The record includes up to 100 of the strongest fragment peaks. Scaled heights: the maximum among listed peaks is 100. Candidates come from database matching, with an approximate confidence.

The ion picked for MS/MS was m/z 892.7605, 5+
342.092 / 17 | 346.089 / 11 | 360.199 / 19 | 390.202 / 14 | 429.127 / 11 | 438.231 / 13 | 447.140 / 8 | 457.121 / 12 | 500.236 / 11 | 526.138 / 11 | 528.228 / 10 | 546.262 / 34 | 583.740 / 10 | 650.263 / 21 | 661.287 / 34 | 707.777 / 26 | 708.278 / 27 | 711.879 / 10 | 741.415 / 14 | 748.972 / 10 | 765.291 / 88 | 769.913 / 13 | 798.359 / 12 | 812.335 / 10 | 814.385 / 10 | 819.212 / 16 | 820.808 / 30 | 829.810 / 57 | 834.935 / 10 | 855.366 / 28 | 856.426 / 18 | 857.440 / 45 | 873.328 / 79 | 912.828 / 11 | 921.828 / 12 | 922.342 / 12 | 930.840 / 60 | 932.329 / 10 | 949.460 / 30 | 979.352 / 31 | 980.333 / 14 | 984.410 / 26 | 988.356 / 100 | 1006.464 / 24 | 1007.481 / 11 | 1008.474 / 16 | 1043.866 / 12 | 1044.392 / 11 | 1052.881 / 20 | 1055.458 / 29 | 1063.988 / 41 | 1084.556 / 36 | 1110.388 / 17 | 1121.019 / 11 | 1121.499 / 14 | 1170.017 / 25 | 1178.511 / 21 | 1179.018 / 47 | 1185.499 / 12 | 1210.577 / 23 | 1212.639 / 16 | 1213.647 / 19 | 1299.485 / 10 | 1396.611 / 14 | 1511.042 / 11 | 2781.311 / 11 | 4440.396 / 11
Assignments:
346.089  int. DDD
360.199  y4
500.236  b4
528.228  y11²⁺
546.262  y6
583.740  y12-H2O²⁺
650.263  y13²⁺
661.287  y7
707.777  y14²⁺
708.278  y14²⁺ 13C
741.415  b6
765.291  y15²⁺
798.359  y8
820.808  y16-H2O²⁺
829.810  y16²⁺
855.366  y9
856.426  b7
873.328  y17²⁺
921.828  y18-H2O²⁺
922.342  y18-NH3²⁺
930.840  y18²⁺
979.352  y19-H2O²⁺
984.410  y10
988.356  y19²⁺
1006.464  b17²⁺
1043.866  y20-H2O²⁺
1052.881  y20²⁺
1055.458  y11
1063.988  b18²⁺
1084.556  b9
1110.388  y21²⁺
1121.019  b19²⁺
1170.017  b20-NH3²⁺
1178.511  b20²⁺
1179.018  b20²⁺ 13C
1212.639  b10
1213.647  b10 13C
Top candidate: LEEQKIDLDKPEVEDDDDNDEDDSEDDDEAEGHDGEAGGR
Assignment confidence: 0.99
Modified residues: none
Elemental formula: C175H263N49O88
Mass error: +1.1 ppm
Bond coverage: 23 of 39
Precursor neutral mass: 4458.766 Da
Order taken from the database: L1-Q4, K5-I6, L8-D9, P11-D17, D28-E29, G35-E36, A37-R40

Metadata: The sample was prepared from Arabidopsis thaliana. Experimental condition: material: seedlings; time: 8 days growth, 6 h biotin labelling; medium: liquid medium; extract: streptavidin-purified biotinylated proteins, on-bead trypsin digest. Enzyme: trypsin. Recorded on Q Exactive Plus.